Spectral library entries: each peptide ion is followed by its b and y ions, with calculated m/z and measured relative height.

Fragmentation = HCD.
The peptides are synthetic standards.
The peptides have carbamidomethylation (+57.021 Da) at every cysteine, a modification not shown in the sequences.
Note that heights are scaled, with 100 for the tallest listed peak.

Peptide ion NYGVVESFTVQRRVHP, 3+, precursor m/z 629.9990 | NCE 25
278.1135		17 b2
335.1350		10 b3
434.2034		5 b4
613.8412		4 y10 2+
678.3625		13 y11 2+
727.8968		42 y12 2+
777.4310		13 y13 2+
805.9417		100 y14 2+
886.9632		1 b15 2+
887.4734		4 y15 2+

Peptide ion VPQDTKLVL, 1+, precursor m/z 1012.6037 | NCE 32
197.1284		8 b2
325.1870		5 b3
440.2140		17 b4
472.3493		9 y4
541.2617		18 b5
573.3970		7 y5
669.3566		55 b6
688.4240		3 y6
782.4407		100 b7
881.5091		61 b8
913.5353		12 y8

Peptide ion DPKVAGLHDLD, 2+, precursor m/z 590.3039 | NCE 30
213.0870		4 b2
247.1288		3 y2
341.1819		5 b3
362.1558		1 y3
409.7296		35 b8 2+
440.2504		5 b4
467.2431		16 b9 2+
484.2640		11 y9 2+
499.2147		9 y4
511.2875		2 b5
523.7851		11 b10 2+
532.7904		100 y10 2+
612.2988		1 y5
669.3203		6 y6
681.3930		4 b7
740.3574		16 y7
818.4519		5 b8
839.4258		19 y8
967.5208		3 y9

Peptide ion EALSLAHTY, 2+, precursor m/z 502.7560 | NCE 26
182.0812		5 y1
201.0870		29 b2
283.1288		5 y2
302.6581		1 y5 2+
314.1711		6 b3
346.1741		6 y6 2+
401.2031		2 b4
402.7162		15 y7 2+
420.1878		17 y3
491.2249		49 y4
604.3090		45 y5
691.3409		100 y6
804.4250		34 y7
875.4622		4 y8

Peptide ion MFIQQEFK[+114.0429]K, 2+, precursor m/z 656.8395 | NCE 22
147.1128		36 y1
279.1162		100 b2
389.2507		12 y2
392.2002		35 b3
461.2431		8 y6 2+
517.7851		73 y7 2+
520.2588		18 b4
536.3191		27 y3
591.3193		35 y8 2+
648.3174		62 b5
665.3617		35 y4
777.3600		14 b6
793.4203		63 y5
921.4789		96 y6
1034.5629		67 y7
1166.5663		28 b8
1181.6313		13 y8